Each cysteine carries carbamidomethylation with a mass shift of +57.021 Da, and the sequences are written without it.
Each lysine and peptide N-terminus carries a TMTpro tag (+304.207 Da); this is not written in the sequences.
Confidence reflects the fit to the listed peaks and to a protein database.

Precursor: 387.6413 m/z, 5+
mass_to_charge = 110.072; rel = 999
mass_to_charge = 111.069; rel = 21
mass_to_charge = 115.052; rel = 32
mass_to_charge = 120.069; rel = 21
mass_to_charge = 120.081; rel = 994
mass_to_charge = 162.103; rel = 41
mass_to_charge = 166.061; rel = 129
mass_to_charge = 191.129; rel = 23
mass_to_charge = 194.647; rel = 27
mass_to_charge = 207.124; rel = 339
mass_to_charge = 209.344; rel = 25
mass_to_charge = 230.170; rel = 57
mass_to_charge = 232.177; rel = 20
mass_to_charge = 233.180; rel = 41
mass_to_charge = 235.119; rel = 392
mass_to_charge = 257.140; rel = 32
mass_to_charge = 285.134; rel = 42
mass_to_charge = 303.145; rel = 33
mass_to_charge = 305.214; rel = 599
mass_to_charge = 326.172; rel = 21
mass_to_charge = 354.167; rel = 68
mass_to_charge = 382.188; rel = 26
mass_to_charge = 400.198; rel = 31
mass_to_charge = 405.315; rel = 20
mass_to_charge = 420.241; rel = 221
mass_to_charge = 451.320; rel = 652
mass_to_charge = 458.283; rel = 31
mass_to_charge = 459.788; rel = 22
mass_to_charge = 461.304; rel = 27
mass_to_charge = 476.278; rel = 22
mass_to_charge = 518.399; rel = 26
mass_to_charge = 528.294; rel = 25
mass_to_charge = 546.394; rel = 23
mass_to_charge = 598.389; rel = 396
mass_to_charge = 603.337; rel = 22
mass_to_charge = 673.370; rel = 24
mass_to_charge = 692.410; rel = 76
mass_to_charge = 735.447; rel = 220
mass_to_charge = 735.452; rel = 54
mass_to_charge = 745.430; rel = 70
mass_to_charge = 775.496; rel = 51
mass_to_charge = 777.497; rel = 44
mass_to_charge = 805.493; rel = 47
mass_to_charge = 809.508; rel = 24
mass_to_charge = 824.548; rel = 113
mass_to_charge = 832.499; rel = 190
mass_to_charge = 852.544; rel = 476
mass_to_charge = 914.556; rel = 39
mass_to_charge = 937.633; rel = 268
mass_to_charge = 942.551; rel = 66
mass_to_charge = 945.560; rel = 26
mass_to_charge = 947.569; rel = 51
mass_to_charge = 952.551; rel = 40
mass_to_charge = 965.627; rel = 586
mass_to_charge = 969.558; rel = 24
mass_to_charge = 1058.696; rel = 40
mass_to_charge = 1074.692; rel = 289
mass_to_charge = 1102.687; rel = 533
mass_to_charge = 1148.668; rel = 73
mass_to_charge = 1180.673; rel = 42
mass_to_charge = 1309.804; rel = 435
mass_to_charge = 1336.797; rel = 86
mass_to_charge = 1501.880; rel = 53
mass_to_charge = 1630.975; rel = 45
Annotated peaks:
451.320	y1 +K
598.389	y2 +F
735.447	y3 +H
832.499	y4 +P
969.558	y5 +H
420.241	b1 +D
852.544	b2 +K
965.627	b3 +L
1102.687	b4 +H
1336.797	b6 +PH
824.548	a2
937.633	a3
1074.692	a4
207.124	int(HP-CO)
235.119	int(HP)
257.140	int(HF-CO)
285.134	int(HF)
382.188	int(PHF)
518.399	int(KL-CO)
546.394	int(KL)
110.072	imm. H
120.081	imm. F
305.214	whole tag
ID: DKLHPHFK (high, 99%)
Modifications: only the fixed ones
Chemical formula: C72[13C]21H147N17[15N]6O20
Error: -0.9 ppm
Explained intensity: 78%
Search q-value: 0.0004
Protein's organism: Python bivittatus
Observed mass: 1933.170 Da
Order taken from the database: none

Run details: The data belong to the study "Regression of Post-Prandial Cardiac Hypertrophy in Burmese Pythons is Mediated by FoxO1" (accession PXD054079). The biological source of the sample is Python bivittatus. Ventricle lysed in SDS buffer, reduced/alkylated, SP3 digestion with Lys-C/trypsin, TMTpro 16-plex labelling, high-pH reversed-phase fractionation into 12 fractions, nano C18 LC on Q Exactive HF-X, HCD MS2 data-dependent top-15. Recorded for this sample: material: heart ventricle tissue; mixed: pooled feeding timepoints (TMT multiplex). The protease used was trypsin. Acquisition was done on Q Exactive HF-X. Peaks come from MaxQuant's processed lists, in which most multiply charged fragments are given as 1+.